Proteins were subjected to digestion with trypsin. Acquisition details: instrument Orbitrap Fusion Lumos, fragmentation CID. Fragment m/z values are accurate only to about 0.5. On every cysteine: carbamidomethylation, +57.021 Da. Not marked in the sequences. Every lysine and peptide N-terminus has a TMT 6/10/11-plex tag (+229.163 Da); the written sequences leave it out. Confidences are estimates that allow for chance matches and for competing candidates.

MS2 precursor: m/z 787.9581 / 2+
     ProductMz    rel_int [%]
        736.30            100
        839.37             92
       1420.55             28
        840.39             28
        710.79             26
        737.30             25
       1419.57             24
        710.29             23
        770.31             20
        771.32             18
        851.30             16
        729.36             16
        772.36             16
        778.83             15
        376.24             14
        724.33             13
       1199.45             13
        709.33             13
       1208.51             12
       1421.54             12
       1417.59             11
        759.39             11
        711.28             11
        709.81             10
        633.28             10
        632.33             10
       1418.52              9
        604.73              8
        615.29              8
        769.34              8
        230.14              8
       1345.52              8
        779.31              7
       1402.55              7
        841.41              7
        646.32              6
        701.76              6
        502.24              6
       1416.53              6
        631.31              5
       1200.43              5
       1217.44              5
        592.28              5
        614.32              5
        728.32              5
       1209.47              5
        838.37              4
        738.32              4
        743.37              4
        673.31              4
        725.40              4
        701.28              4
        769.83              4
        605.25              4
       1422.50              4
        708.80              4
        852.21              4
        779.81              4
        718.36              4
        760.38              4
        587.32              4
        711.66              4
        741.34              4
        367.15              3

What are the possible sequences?
HKDGSSEK (0.95)

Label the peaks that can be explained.
736.30	y5
839.37	b3
840.39	b3 iso1
737.30	y5 iso1
851.30	y6
778.83	precursor-H2O²⁺
376.24	y1
724.33	b2
1199.45	b7
1208.51	y7
604.73	y7²⁺
1200.43	b7 iso1
592.28	y3
1209.47	y7 iso1
725.40	b2 iso1
852.21	y6 iso1
718.36	y5-H2O
367.15	b1